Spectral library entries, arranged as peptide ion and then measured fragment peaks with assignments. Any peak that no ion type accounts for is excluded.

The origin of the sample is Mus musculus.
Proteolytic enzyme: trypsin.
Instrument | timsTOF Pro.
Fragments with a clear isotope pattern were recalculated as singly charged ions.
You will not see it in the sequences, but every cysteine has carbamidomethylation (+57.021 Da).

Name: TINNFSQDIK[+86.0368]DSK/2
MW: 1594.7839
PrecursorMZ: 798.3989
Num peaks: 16
342.179 1 INN internal
349.170 2 y3
426.202 2 b4-NH3
562.297 9 a5
573.264 2 b5-NH3
590.292 4 b5
634.309 2 y10++
791.414 8 y6
988.504 1 y8-H2O
1006.505 16 y8
1033.496 1 b9
1153.577 3 y9
1229.605 2 b10-H2O
1267.617 2 y10
1381.658 16 y11
1595.795 100 prec
Certainty: 85%